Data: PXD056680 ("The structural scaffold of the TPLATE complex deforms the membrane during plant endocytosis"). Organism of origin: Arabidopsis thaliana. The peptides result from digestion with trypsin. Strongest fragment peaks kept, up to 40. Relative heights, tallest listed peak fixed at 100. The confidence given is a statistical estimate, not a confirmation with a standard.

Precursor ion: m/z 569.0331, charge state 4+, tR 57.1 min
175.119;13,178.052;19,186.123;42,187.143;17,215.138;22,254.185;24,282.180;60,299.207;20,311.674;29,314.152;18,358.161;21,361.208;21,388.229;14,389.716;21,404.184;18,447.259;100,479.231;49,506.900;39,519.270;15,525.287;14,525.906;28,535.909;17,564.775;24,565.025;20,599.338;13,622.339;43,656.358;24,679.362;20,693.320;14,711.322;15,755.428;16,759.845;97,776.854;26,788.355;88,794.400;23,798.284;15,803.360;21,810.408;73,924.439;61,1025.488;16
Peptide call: (+57.02)-KLEDIVPSSHNC(+57.02)DVPHVNR, 0.50 or K(+57.02)LEDIVPSSHNC(+57.02)DVPHVNR, 0.35
The doubt is over which residue is modified.
Observed mass: 2272.103 Da
Fragment assignments, assuming the first:
175.119;13 y1,178.052;19 ?,186.123;42 b1,187.143;17 ?,215.138;22 ?,254.185;24 ?,282.180;60 b2-NH3,299.207;20 b2,311.674;29 y5 2+,314.152;18 ?,358.161;21 int. LED,361.208;21 y6 2+,388.229;14 y3,389.716;21 ?,404.184;18 ?,447.259;100 ?,479.231;49 ?,506.900;39 y13 3+,519.270;15 ?,525.287;14 y4,525.906;28 ?,535.909;17 ?,564.775;24 precursor-NH3 4+,565.025;20 precursor-NH3 4+ iso1,599.338;13 ?,622.339;43 y5,656.358;24 b5,679.362;20 ?,693.320;14 ?,711.322;15 y12 2+,755.428;16 b6,759.845;97 y13 2+,776.854;26 b13 2+,788.355;88 ?,794.400;23 ?,798.284;15 ?,803.360;21 ?,810.408;73 ?,924.439;61 ?,1025.488;16 ?